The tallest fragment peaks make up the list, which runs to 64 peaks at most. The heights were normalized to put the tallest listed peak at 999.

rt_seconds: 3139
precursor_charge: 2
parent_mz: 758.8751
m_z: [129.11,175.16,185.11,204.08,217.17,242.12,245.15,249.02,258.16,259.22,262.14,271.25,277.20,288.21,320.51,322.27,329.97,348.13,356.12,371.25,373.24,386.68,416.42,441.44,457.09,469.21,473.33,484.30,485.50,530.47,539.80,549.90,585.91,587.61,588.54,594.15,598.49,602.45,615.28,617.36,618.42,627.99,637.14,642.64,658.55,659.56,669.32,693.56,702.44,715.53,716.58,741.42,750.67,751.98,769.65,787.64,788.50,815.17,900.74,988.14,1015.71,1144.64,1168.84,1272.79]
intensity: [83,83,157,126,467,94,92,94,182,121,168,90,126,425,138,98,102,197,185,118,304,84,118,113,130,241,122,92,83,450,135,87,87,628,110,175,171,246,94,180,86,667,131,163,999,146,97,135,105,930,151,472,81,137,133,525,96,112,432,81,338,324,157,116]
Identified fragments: y1 (175.16), a2 (217.17), b2 (245.15), y2-NH3 (271.25), y2 (288.21), y7(2+) (329.97), b3 (373.24), y3 (416.42), y4 (473.33), b4-H2O (484.30), y5 (530.47), y6 (587.61), y6+i (588.54), b5 (617.36), b5+i (618.42), y12(2+) (637.14), y7 (658.55), y7+i (659.56), y13(2+) (693.56), a6 (702.44), y8-H2O (769.65), y8 (787.64), y8+i (788.50), y9 (900.74), y10 (1015.71), y11 (1144.64), y12 (1272.79)
Best hit: MLQEDLEAGGGQLR 0.99
Modifications: none
Elemental formula: C62H105N19O23S
Error: +0.3 ppm
Share of listed intensity explained: 51%
Observed mass: 1515.736 Da

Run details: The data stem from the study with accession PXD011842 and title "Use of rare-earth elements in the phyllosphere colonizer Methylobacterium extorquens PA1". The biological material was derived from Methylorubrum extorquens PA1. Proteins were proteolysed with trypsin. Instrument: Orbitrap Fusion (fragmentation by HCD). Fragment masses are of low resolution, good to about 0.5 m/z.